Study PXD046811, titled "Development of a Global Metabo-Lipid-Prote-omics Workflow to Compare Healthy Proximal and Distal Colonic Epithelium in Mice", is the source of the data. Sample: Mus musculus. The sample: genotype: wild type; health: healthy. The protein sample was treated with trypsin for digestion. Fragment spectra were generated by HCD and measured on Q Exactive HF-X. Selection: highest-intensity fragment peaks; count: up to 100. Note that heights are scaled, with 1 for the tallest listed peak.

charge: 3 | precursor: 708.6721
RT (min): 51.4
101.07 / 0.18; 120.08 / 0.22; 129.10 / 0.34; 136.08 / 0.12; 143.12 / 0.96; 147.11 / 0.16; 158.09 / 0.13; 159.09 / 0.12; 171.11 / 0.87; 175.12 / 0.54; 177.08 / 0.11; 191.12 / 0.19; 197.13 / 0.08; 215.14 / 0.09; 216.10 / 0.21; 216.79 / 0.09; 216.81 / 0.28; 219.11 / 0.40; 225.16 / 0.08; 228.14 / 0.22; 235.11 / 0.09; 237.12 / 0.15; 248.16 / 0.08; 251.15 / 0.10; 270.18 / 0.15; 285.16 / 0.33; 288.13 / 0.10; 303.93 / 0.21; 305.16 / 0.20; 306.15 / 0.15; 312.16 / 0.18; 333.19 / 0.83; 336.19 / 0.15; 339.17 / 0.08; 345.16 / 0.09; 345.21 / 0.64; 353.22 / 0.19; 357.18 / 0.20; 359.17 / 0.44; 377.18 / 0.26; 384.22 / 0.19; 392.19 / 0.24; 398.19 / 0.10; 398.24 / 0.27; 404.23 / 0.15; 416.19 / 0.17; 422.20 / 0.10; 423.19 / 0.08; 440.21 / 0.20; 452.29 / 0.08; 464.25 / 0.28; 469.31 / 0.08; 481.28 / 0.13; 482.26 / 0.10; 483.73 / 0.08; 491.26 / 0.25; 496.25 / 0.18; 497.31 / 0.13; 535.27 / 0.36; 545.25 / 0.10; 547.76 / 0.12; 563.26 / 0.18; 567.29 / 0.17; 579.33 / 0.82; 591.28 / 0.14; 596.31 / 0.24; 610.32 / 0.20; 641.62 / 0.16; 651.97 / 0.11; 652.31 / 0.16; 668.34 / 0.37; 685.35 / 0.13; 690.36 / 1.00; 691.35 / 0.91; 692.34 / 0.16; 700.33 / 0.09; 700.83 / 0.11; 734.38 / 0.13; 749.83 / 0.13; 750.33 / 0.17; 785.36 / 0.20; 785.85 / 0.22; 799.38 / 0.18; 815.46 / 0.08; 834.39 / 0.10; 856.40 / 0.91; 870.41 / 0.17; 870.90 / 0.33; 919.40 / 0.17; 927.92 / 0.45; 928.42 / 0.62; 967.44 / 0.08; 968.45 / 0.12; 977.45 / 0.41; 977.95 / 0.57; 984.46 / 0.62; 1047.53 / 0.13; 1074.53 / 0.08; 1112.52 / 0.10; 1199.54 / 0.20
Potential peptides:
#1 AVVN[Deamidated]GLASGNHGPDKDMDPTK 55%
#2 AVVNGLASGN[Deamidated]HGPDKDMDPTK 35%
Same sequence; the site is what is uncertain.
Protein's organism: Mus musculus
Neutral mass: 2122.994 Da
Peak labels under the best match:
129.10,y1-H2O
143.12,a2
147.11,y1
171.11,b2
248.16,y2
270.18,b3
345.21,y3
591.28,y5
651.97,y19^3
652.31,y19^3 iso1
749.83,y14^2
750.33,y14^2 iso1
785.36,y15^2
785.85,y15^2 iso1
834.39,y7
870.41,y17^2
919.40,y18-NH3^2
927.92,y18^2
928.42,y18^2 iso1
968.45,y19-H2O^2
977.45,y19^2
977.95,y19^2 iso1